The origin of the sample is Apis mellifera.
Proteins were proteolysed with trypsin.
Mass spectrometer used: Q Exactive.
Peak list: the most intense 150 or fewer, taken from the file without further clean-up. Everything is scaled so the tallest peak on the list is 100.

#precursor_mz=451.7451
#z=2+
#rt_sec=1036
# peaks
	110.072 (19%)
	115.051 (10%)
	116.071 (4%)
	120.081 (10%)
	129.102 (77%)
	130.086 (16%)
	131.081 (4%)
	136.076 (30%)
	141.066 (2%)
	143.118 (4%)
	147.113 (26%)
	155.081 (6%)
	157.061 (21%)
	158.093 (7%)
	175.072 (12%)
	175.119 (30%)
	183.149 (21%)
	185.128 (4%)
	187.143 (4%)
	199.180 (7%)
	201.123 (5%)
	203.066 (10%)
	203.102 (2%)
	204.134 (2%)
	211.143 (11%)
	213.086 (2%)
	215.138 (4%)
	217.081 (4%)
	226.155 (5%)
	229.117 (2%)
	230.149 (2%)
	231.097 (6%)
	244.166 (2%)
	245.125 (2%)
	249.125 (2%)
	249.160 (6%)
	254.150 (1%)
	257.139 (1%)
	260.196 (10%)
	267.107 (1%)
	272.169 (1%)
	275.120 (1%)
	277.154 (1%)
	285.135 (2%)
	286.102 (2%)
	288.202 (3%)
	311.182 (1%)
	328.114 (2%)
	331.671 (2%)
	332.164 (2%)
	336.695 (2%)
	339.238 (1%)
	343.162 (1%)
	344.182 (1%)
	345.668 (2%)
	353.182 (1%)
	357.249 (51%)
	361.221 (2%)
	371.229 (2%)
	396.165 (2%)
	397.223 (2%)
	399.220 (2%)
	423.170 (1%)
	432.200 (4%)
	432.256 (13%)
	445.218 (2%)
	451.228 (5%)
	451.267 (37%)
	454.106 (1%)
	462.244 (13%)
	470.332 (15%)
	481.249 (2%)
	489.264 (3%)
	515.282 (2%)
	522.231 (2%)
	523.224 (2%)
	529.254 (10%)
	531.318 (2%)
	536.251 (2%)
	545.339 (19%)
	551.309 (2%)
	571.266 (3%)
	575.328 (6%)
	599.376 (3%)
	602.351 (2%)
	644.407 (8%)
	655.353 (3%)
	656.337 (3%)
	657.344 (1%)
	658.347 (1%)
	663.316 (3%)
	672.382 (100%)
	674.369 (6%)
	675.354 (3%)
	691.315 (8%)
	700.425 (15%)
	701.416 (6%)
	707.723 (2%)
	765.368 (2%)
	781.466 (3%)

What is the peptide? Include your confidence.
SDTELPLK (99%)

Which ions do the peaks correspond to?
* 129.102 = y1-18
* 130.086 = y1-17
* 147.113 = y1
* 175.072 = a2
* 203.066 = b2
* 260.196 = y2
* 286.102 = b3-18
* 339.238 = y3-18
* 344.182 = int TEL
* 357.249 = y3
* 399.220 = y7-18^2
* 470.332 = y4
* 599.376 = y5
* 700.425 = y6

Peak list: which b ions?
b2.

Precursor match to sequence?
We calculate m/z 451.7451, so the error is 0.0 ppm.